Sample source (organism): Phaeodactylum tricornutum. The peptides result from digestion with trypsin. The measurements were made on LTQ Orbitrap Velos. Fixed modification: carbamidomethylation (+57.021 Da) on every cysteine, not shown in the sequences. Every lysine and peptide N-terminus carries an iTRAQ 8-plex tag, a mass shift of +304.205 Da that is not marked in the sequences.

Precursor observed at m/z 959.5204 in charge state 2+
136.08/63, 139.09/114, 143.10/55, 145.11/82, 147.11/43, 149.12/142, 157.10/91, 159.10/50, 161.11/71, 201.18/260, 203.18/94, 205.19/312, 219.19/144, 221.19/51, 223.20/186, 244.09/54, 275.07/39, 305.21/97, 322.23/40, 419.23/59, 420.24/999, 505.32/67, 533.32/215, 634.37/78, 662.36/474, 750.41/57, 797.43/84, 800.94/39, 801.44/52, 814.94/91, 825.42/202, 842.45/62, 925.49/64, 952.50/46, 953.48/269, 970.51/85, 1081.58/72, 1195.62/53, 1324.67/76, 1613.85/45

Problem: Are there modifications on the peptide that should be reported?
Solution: No, none to report.

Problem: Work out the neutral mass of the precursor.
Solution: In daltons, 1917.026, from (m/z − 1.00728) × 2.

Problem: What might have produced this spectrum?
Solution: DIEYQKNEISA
Conf.: 0.99

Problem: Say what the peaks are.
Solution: b1 420.24, b2 533.32, b3 662.36, b4 825.42, b5 953.48, b7^2+ 750.41, b8^2+ 814.94, a2 505.32, a3 634.37, a4 797.43, int. NE 244.09, imm Y 136.08, intact tag 305.21

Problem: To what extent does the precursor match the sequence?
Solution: That is an error of -2.2 ppm, since the calculated m/z is 959.5225.

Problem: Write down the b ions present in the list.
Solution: b1, b2, b3, b4, b5, b7 and b8.

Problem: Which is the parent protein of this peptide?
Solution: Purine permease (PHATRDRAFT_52619, B7GBV6), residues 583 to 593.

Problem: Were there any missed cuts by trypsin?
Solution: Cleavage did not occur after K6; the total is 1.